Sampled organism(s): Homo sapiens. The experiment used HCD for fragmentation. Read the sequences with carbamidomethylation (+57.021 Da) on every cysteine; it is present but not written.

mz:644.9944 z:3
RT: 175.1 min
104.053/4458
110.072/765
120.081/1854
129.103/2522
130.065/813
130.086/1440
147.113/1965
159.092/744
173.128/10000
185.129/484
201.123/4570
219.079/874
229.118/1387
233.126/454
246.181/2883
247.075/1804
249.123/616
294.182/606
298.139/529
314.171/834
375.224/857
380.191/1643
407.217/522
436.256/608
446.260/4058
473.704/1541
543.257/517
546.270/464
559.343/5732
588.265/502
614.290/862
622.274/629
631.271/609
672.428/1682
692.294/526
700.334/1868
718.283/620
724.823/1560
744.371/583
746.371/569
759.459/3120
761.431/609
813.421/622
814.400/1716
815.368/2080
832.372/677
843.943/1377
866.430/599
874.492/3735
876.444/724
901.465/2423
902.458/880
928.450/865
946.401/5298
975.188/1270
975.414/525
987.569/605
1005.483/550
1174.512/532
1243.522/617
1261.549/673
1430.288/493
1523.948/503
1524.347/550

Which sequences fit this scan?
MDNNRSLDLDSIIAEVK
Reliability: 99%

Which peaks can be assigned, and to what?
104.053 (imm(M)), 129.103 (y1-H2O), 130.086 (y1-NH3), 147.113 (y1), 173.128 (int(SL-CO)), 185.129 (int(IA)), 201.123 (int(SL)), 219.079 (a2), 229.118 (int(LD)), 246.181 (y2), 247.075 (b2), 314.171 (int(IAE)), 375.224 (y3), 446.260 (y4), 473.704 (b8 2+), 559.343 (y5), 622.274 (b11-H2O 2+), 672.428 (y6), 759.459 (y7), 843.943 (y15 2+), 874.492 (y8), 901.465 (y16 2+), 946.401 (b8), 987.569 (y9), 1174.512 (b10), 1243.522 (b11-H2O), 1261.549 (b11)

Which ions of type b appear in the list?
b2, b8, b10 and b11.